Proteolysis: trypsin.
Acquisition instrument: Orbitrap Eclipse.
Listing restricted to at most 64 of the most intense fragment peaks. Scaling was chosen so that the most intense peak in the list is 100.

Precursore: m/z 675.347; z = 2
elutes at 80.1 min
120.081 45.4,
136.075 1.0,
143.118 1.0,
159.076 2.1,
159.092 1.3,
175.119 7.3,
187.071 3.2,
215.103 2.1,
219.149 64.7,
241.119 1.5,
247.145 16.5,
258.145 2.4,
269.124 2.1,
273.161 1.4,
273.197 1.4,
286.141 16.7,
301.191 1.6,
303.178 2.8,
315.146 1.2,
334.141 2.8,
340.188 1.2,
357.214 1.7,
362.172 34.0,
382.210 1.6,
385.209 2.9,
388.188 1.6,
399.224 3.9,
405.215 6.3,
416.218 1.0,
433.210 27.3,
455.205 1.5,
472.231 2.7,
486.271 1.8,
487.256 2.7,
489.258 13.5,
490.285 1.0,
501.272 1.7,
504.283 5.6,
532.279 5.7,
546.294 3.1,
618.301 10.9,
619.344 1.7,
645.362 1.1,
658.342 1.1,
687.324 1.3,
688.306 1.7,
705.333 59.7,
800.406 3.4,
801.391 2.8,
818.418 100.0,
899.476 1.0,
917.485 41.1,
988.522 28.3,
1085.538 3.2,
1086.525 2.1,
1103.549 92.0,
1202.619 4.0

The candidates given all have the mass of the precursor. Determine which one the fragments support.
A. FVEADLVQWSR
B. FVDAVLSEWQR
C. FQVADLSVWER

B, sequence FVDAVLSEWQR.

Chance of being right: 99%
Marked peaks: 175.119 (y1 +R), 303.178 (y2 +Q), 489.258 (y3 +W), 618.301 (y4 +E), 705.333 (y5 +S), 818.418 (y6 +L), 917.485 (y7 +V), 988.522 (y8 +A), 1103.549 (y9 +D), 1202.619 (y10 +V), 247.145 (b2 +FV), 362.172 (b3 +D), 433.210 (b4 +A), 532.279 (b5 +V), 645.362 (b6 +L), 472.231 (y3-17), 687.324 (y5-18), 688.306 (y5-17), 800.406 (y6-18), 801.391 (y6-17), 899.476 (y7-18), 1085.538 (y9-18), 1086.525 (y9-17), 219.149 (a2), 405.215 (a4), 504.283 (a5), 159.076 (DA-28 internal), 187.071 (DA internal), 215.103 (VD internal), 286.141 (VDA internal), 315.146 (WQ internal), 385.209 (VDAV internal), 399.224 (DAVL internal), 120.081 (imm F), 159.092 (imm W)